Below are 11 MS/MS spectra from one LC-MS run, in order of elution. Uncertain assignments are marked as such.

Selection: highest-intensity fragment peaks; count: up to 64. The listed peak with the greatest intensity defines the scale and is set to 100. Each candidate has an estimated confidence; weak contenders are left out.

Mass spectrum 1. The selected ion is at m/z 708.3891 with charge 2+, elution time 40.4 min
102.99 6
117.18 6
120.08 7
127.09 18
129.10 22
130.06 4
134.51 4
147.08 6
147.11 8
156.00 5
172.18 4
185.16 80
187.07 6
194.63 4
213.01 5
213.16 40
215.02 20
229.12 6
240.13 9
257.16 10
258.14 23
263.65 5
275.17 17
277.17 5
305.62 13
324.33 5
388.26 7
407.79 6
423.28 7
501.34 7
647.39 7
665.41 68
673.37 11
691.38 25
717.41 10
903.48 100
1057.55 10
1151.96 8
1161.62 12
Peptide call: LVEK[Acetyl]GETDLIQK selected as M+1, probability 0.99
Formula: C62H107N15O22
Calculated mass: 1413.7715 Da
Backbone bonds with an ion: 7 of 11
Residues the ladder does not order: L1-V2, E3-K4, G5-E6, T7-D8
Ions assigned:
102.99 6 unknown
117.18 6 unknown
120.08 7 unknown
127.09 18 unknown
129.10 22 y1-H2O
130.06 4 unknown
134.51 4 unknown
147.08 6 unknown
147.11 8 y1
156.00 5 unknown
172.18 4 unknown
185.16 80 a2
187.07 6 GE internal
194.63 4 unknown
213.01 5 unknown
213.16 40 b2
215.02 20 unknown
229.12 6 VE internal
240.13 9 unknown
257.16 10 y2-H2O
258.14 23 y2-NH3
263.65 5 unknown
275.17 17 y2
277.17 5 unknown
305.62 13 unknown
324.33 5 unknown
388.26 7 y3
407.79 6 unknown
423.28 7 unknown
501.34 7 y4
647.39 7 unknown
665.41 68 unknown
673.37 11 unknown
691.38 25 unknown
717.41 10 y6
903.48 100 y8
1057.55 10 unknown
1151.96 8 unknown
1161.62 12 unknown

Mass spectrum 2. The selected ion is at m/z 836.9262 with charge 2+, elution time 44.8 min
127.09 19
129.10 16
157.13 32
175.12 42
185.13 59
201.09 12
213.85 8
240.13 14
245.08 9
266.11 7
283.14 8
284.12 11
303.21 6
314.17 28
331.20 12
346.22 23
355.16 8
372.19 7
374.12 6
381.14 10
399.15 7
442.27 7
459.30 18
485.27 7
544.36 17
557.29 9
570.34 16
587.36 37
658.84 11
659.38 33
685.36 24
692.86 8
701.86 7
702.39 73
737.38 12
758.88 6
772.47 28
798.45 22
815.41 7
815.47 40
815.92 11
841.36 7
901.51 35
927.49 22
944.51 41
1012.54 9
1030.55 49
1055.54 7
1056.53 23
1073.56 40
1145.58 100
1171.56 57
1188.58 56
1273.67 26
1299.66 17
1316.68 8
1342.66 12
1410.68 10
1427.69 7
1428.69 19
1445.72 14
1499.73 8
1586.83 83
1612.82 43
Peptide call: ALEEANTELENK[Carbamyl]IR, probability 0.85; none of these, probability 0.15
Formula: C69H117N21O27
Calculated mass: 1671.8428 Da
Backbone bonds with an ion: 7 of 13
Residues the ladder does not order: A1-L2, E4-T7, E10-N11, K12-I13
Ions assigned:
127.09 19 unknown
129.10 16 unknown
157.13 32 a2
175.12 42 y1
185.13 59 b2
201.09 12 unknown
213.85 8 unknown
240.13 14 unknown
245.08 9 unknown
266.11 7 unknown
283.14 8 unknown
284.12 11 unknown
303.21 6 unknown
314.17 28 b3
331.20 12 unknown
346.22 23 unknown
355.16 8 unknown
372.19 7 unknown
374.12 6 unknown
381.14 10 unknown
399.15 7 unknown
442.27 7 unknown
459.30 18 y3
485.27 7 unknown
544.36 17 unknown
557.29 9 unknown
570.34 16 unknown
587.36 37 unknown
658.84 11 unknown
659.38 33 unknown
685.36 24 y5-NH3
692.86 8 unknown
701.86 7 unknown
702.39 73 y5
737.38 12 unknown
758.88 6 unknown
772.47 28 unknown
798.45 22 y6-NH3
815.41 7 unknown
815.47 40 y6
815.92 11 unknown
841.36 7 b8-NH3
901.51 35 unknown
927.49 22 y7-NH3
944.51 41 y7
1012.54 9 unknown
1030.55 49 unknown
1055.54 7 unknown
1056.53 23 unknown
1073.56 40 unknown
1145.58 100 unknown
1171.56 57 unknown
1188.58 56 unknown
1273.67 26 unknown
1299.66 17 unknown
1316.68 8 unknown
1342.66 12 y11-NH3
1410.68 10 unknown
1427.69 7 unknown
1428.69 19 unknown
1445.72 14 unknown
1499.73 8 unknown
1586.83 83 unknown
1612.82 43 unknown

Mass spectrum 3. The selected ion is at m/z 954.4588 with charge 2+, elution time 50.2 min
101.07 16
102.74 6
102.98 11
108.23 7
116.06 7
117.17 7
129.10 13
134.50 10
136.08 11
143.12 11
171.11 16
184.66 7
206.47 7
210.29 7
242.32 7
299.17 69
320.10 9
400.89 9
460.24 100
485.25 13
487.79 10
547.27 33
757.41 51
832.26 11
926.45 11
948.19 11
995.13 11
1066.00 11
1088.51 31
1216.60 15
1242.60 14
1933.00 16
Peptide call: AVQWYK[Acetyl]DDTPLSPSEK selected as M+2, probability 0.90
Formula: C86H128N20O29
Calculated mass: 1904.9156 Da
Backbone bonds with an ion: 7 of 15
Residues the ladder does not order: A1-V2, Y5-K6, D7-T9, P10-L11, P13-K16
Ions assigned:
101.07 16 imm. Q
102.74 6 unknown
102.98 11 unknown
108.23 7 unknown
116.06 7 unknown
117.17 7 unknown
129.10 13 y1-H2O
134.50 10 unknown
136.08 11 imm. Y
143.12 11 a2
171.11 16 b2
184.66 7 unknown
206.47 7 unknown
210.29 7 unknown
242.32 7 unknown
299.17 69 b3
320.10 9 unknown
400.89 9 unknown
460.24 100 y4
485.25 13 b4
487.79 10 unknown
547.27 33 y5
757.41 51 y7
832.26 11 unknown
926.45 11 unknown
948.19 11 unknown
995.13 11 unknown
1066.00 11 unknown
1088.51 31 y10
1216.60 15 unknown
1242.60 14 unknown
1933.00 16 unknown

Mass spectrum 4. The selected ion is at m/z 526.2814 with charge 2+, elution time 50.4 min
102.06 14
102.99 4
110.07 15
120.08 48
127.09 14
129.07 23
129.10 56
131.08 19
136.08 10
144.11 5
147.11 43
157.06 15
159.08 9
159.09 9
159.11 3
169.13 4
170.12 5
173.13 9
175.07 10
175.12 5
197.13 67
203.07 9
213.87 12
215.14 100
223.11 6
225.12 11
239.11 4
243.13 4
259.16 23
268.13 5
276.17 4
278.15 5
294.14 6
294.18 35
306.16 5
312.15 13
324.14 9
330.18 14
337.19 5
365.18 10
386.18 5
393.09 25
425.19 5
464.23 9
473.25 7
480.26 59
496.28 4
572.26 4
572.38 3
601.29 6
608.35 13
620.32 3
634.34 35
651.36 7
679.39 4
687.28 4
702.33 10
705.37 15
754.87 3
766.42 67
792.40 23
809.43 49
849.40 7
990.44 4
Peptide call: EISAK[Acetyl]WFK selected as M+1, probability 0.45; ELSAK[Acetyl]WFK selected as M+1, probability 0.45
I/L variants: identical fragment masses.
Ions assigned (first sequence):
102.06 14 a1
102.99 4 unknown
110.07 15 unknown
120.08 48 imm. F
127.09 14 unknown
129.07 23 unknown
129.10 56 y1-H2O
131.08 19 unknown
136.08 10 unknown
144.11 5 unknown
147.11 43 y1
157.06 15 unknown
159.08 9 unknown
159.09 9 imm. W
159.11 3 unknown
169.13 4 unknown
170.12 5 unknown
173.13 9 unknown
175.07 10 unknown
175.12 5 unknown
197.13 67 unknown
203.07 9 unknown
213.87 12 unknown
215.14 100 a2
223.11 6 unknown
225.12 11 b2-H2O
239.11 4 unknown
243.13 4 b2
259.16 23 unknown
268.13 5 unknown
276.17 4 y2-H2O
278.15 5 unknown
294.14 6 unknown
294.18 35 y2
306.16 5 unknown
312.15 13 b3-H2O
324.14 9 unknown
330.18 14 unknown
337.19 5 unknown
365.18 10 unknown
386.18 5 unknown
393.09 25 unknown
425.19 5 unknown
464.23 9 unknown
473.25 7 unknown
480.26 59 y3
496.28 4 unknown
572.26 4 unknown
572.38 3 unknown
601.29 6 unknown
608.35 13 unknown
620.32 3 unknown
634.34 35 unknown
651.36 7 unknown
679.39 4 unknown
687.28 4 unknown
702.33 10 unknown
705.37 15 unknown
754.87 3 unknown
766.42 67 unknown
792.40 23 unknown
809.43 49 unknown
849.40 7 unknown
990.44 4 unknown

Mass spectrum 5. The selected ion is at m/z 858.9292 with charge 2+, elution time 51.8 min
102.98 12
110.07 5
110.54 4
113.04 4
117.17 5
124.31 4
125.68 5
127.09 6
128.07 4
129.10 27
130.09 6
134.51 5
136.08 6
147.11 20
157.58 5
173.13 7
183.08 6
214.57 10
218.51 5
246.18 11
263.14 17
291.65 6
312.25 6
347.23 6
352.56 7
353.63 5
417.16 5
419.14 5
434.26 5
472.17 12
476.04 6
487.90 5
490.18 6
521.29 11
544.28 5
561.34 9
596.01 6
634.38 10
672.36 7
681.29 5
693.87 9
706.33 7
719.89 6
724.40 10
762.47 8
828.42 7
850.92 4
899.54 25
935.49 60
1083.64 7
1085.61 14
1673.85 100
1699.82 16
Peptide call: [Acetyl]-ATDSDVWHKLSSTVK selected as M+1, probability 0.98
Formula: C75H118N20O26
Calculated mass: 1714.8526 Da
Backbone bonds with an ion: 11 of 14
Residues the ladder does not order: A1-D3, D5-V6
Ions assigned:
102.98 12 unknown
110.07 5 imm. H
110.54 4 unknown
113.04 4 unknown
117.17 5 unknown
124.31 4 unknown
125.68 5 unknown
127.09 6 unknown
128.07 4 unknown
129.10 27 y1-H2O
130.09 6 y1-NH3
134.51 5 unknown
136.08 6 unknown
147.11 20 y1
157.58 5 unknown
173.13 7 unknown
183.08 6 unknown
214.57 10 unknown
218.51 5 unknown
246.18 11 y2
263.14 17 unknown
291.65 6 unknown
312.25 6 unknown
347.23 6 y3
352.56 7 unknown
353.63 5 unknown
417.16 5 b4
419.14 5 TDSD internal
434.26 5 y4
472.17 12 unknown
476.04 6 unknown
487.90 5 unknown
490.18 6 unknown
521.29 11 y5
544.28 5 unknown
561.34 9 unknown
596.01 6 unknown
634.38 10 y6
672.36 7 unknown
681.29 5 unknown
693.87 9 y12^2
706.33 7 unknown
719.89 6 unknown
724.40 10 unknown
762.47 8 y7
828.42 7 unknown
850.92 4 unknown
899.54 25 y8
935.49 60 unknown
1083.64 7 unknown
1085.61 14 y9
1673.85 100 unknown
1699.82 16 unknown

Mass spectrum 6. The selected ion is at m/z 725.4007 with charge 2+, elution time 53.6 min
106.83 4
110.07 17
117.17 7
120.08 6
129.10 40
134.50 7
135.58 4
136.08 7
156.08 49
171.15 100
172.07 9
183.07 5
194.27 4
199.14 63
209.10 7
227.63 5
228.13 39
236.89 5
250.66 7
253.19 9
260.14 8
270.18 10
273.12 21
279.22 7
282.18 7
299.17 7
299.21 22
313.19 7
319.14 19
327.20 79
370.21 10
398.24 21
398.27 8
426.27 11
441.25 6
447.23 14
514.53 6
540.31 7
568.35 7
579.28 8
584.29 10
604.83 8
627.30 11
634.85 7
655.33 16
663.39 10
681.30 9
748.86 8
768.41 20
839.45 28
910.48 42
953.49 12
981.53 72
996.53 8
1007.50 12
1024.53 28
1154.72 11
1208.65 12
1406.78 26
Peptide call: [Carbamyl]-VVAGVAAALAHKYH, probability 0.30; none of these, probability 0.70
Ions assigned:
106.83 4 unknown
110.07 17 imm. H
117.17 7 unknown
120.08 6 unknown
129.10 40 unknown
134.50 7 unknown
135.58 4 unknown
136.08 7 imm. Y
156.08 49 y1
171.15 100 unknown
172.07 9 unknown
183.07 5 unknown
194.27 4 unknown
199.14 63 unknown
209.10 7 unknown
227.63 5 unknown
228.13 39 VAG internal
236.89 5 unknown
250.66 7 unknown
253.19 9 unknown
260.14 8 unknown
270.18 10 unknown
273.12 21 unknown
279.22 7 unknown
282.18 7 unknown
299.17 7 AGVA internal
299.21 22 unknown
313.19 7 b3
319.14 19 y2
327.20 79 VAGV internal
370.21 10 b4
398.24 21 unknown
398.27 8 unknown
426.27 11 unknown
441.25 6 unknown
447.23 14 y3
514.53 6 unknown
540.31 7 b6
568.35 7 unknown
579.28 8 unknown
584.29 10 y4
604.83 8 y12^2
627.30 11 unknown
634.85 7 unknown
655.33 16 y5
663.39 10 unknown
681.30 9 unknown
748.86 8 unknown
768.41 20 y6
839.45 28 y7
910.48 42 y8
953.49 12 unknown
981.53 72 y9
996.53 8 unknown
1007.50 12 unknown
1024.53 28 unknown
1154.72 11 unknown
1208.65 12 y12
1406.78 26 unknown

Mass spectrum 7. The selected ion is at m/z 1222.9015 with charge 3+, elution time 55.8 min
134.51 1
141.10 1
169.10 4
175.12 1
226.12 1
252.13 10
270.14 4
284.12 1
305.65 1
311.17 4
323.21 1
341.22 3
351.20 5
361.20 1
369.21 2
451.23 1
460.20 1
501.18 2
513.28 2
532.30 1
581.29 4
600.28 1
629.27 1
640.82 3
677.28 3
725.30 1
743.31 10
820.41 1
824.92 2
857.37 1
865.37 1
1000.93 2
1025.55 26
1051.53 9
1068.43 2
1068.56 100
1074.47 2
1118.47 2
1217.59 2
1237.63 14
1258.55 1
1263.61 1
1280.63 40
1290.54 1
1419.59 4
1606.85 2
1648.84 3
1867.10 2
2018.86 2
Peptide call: NKC[Carbamidomethyl]GPGEPAYTDEPVNMSAPATVPDPPENVK[Carbamyl]WR, probability 0.40; none of these, probability 0.60
Ions assigned:
134.51 1 unknown
141.10 1 PA-CO internal
169.10 4 PA internal
175.12 1 y1
226.12 1 b2-NH3
252.13 10 PAT-H2O internal
270.14 4 PAT internal
284.12 1 PGE internal
305.65 1 unknown
311.17 4 PVN internal
323.21 1 unknown
341.22 3 unknown
351.20 5 unknown
361.20 1 y2
369.21 2 PATV internal
451.23 1 unknown
460.20 1 b4
501.18 2 unknown
513.28 2 unknown
532.30 1 y3
581.29 4 PATVPD internal
600.28 1 PVNMSA internal
629.27 1 unknown
640.82 3 y10^2
677.28 3 PAYTDE internal
725.30 1 b7-H2O
743.31 10 b7
820.41 1 unknown
824.92 2 y14^2
857.37 1 unknown
865.37 1 b16^2
1000.93 2 b19-H2O^2
1025.55 26 unknown
1051.53 9 y8-NH3
1068.43 2 unknown
1068.56 100 y8
1074.47 2 b10
1118.47 2 unknown
1217.59 2 unknown
1237.63 14 unknown
1258.55 1 unknown
1263.61 1 y10-NH3
1280.63 40 y10
1290.54 1 b12
1419.59 4 b13
1606.85 2 unknown
1648.84 3 y14
1867.10 2 unknown
2018.86 2 b19

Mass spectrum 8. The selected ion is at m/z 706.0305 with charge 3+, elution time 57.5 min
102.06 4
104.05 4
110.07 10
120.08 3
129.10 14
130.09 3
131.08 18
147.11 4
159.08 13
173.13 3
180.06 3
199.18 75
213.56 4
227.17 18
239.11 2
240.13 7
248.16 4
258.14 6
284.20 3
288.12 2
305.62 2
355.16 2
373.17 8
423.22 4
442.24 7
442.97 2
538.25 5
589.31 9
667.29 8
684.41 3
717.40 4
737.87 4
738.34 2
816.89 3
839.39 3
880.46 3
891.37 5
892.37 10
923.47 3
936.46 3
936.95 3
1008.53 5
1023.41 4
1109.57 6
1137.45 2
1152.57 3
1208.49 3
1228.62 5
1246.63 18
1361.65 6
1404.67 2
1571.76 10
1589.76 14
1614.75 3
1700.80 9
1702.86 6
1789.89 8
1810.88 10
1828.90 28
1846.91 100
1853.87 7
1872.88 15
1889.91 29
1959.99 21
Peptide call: none found

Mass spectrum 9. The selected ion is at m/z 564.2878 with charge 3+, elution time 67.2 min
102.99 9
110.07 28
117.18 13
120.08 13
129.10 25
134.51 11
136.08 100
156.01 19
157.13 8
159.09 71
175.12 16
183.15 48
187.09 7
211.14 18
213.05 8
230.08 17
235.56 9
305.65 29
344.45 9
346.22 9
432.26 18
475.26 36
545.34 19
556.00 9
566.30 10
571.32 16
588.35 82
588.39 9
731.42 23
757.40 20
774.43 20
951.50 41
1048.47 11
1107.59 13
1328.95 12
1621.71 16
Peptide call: DNGSPILGYWLEK[Carbamyl]R, probability 0.90
Formula: C76H115N21O23
Calculated mass: 1689.8475 Da
Backbone bonds with an ion: 7 of 13
Residues the ladder does not order: D1-N2, G3-I6, L7-Y9
Ions assigned:
102.99 9 unknown
110.07 28 unknown
117.18 13 unknown
120.08 13 unknown
129.10 25 unknown
134.51 11 unknown
136.08 100 imm. Y
156.01 19 unknown
157.13 8 unknown
159.09 71 imm. W
175.12 16 y1
183.15 48 PI-CO internal
187.09 7 unknown
211.14 18 PI internal
213.05 8 b2-NH3
230.08 17 b2
235.56 9 unknown
305.65 29 unknown
344.45 9 unknown
346.22 9 y2
432.26 18 unknown
475.26 36 y3
545.34 19 unknown
556.00 9 unknown
566.30 10 unknown
571.32 16 y4-NH3
588.35 82 y4
588.39 9 unknown
731.42 23 unknown
757.40 20 y5-NH3
774.43 20 y5
951.50 41 unknown
1048.47 11 unknown
1107.59 13 y8
1328.95 12 unknown
1621.71 16 unknown

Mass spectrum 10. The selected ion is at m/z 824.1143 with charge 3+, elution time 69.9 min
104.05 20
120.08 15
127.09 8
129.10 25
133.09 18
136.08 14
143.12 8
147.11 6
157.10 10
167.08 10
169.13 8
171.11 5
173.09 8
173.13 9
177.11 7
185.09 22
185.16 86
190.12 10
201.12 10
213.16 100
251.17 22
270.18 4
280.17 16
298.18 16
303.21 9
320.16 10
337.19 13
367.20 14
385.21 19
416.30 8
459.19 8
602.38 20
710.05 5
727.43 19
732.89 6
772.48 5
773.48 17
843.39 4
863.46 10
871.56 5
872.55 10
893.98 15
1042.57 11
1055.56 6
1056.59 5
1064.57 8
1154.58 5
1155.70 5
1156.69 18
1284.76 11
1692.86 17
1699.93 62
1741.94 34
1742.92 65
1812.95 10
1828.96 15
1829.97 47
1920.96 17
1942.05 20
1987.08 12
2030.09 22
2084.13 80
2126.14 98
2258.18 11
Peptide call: VLMPSLSPTMEQGNIVK[Carbamyl]WLRK, probability 0.90
Formula: C110H184N30O30S2
Calculated mass: 2469.3236 Da
Backbone bonds with an ion: 12 of 20
Residues the ladder does not order: V1-L2, M3-P4, S5-L6, P8-E11, G13-I15
Ions assigned:
104.05 20 imm. M
120.08 15 unknown
127.09 8 unknown
129.10 25 y1-H2O
133.09 18 unknown
136.08 14 unknown
143.12 8 unknown
147.11 6 y1
157.10 10 unknown
167.08 10 unknown
169.13 8 unknown
171.11 5 unknown
173.09 8 unknown
173.13 9 unknown
177.11 7 unknown
185.09 22 unknown
185.16 86 a2
190.12 10 unknown
201.12 10 unknown
213.16 100 b2
251.17 22 unknown
270.18 4 unknown
280.17 16 PSL-H2O internal
298.18 16 PSL internal
303.21 9 y2
320.16 10 unknown
337.19 13 unknown
367.20 14 unknown
385.21 19 PSLS internal
416.30 8 y3
459.19 8 PTME internal
602.38 20 y4
710.05 5 unknown
727.43 19 unknown
732.89 6 unknown
772.48 5 unknown
773.48 17 y5
843.39 4 unknown
863.46 10 y14-NH3^2
871.56 5 unknown
872.55 10 y6
893.98 15 unknown
1042.57 11 unknown
1055.56 6 y18-NH3^2
1056.59 5 unknown
1064.57 8 unknown
1154.58 5 unknown
1155.70 5 unknown
1156.69 18 y9
1284.76 11 y10
1692.86 17 unknown
1699.93 62 unknown
1741.94 34 unknown
1742.92 65 y14
1812.95 10 y15-NH3
1828.96 15 unknown
1829.97 47 y15
1920.96 17 unknown
1942.05 20 unknown
1987.08 12 unknown
2030.09 22 y17
2084.13 80 unknown
2126.14 98 unknown
2258.18 11 y19

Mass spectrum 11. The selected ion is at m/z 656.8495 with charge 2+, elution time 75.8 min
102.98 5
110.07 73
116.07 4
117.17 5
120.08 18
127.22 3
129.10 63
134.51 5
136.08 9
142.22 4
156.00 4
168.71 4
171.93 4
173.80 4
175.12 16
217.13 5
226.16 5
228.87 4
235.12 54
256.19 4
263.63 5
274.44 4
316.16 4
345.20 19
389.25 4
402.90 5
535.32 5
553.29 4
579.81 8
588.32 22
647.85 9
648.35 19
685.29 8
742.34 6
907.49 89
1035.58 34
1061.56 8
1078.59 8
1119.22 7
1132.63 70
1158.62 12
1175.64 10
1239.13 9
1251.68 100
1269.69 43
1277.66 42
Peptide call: HPK[Carbamyl]FEEILTR, probability 0.90
Formula: C59H93N17O17
Calculated mass: 1311.6935 Da
Backbone bonds with an ion: 6 of 9
Residues the ladder does not order: E5-I7, L8-T9
Ions assigned:
102.98 5 unknown
110.07 73 imm. H
116.07 4 unknown
117.17 5 unknown
120.08 18 imm. F
127.22 3 unknown
129.10 63 unknown
134.51 5 unknown
136.08 9 unknown
142.22 4 unknown
156.00 4 unknown
168.71 4 unknown
171.93 4 unknown
173.80 4 unknown
175.12 16 y1
217.13 5 unknown
226.16 5 unknown
228.87 4 unknown
235.12 54 b2
256.19 4 unknown
263.63 5 unknown
274.44 4 unknown
316.16 4 unknown
345.20 19 unknown
389.25 4 y3
402.90 5 unknown
535.32 5 unknown
553.29 4 b4
579.81 8 y9-NH3^2
588.32 22 y9^2
647.85 9 precursor-H2O^2
648.35 19 unknown
685.29 8 unknown
742.34 6 unknown
907.49 89 y7
1035.58 34 unknown
1061.56 8 y8-NH3
1078.59 8 y8
1119.22 7 unknown
1132.63 70 unknown
1158.62 12 y9-NH3
1175.64 10 y9
1239.13 9 unknown
1251.68 100 unknown
1269.69 43 unknown
1277.66 42 unknown

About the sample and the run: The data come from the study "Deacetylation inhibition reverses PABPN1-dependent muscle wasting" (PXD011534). This one is from Mus musculus. The study asks how reduced PABPN1 levels cause muscle wasting by comparing proteome and acetylome of mouse muscles expressing shRNA against PABPN1 with control muscles. Acetylated peptides were enriched with anti-acetyl-lysine beads and analysed alongside total proteomes. Muscle protein reduced (DTT), alkylated (IAA), trypsin-digested; acetyl-lysine peptides enriched with PTMScan immunoaffinity beads, C18 cleanup; one-hour gradient on Q Exactive HF, technical duplicates. Conditions of this sample: genotype: PABPN1 knockdown (shRNA); extract: acetyl-lysine peptide enrichment. The digesting enzyme was trypsin.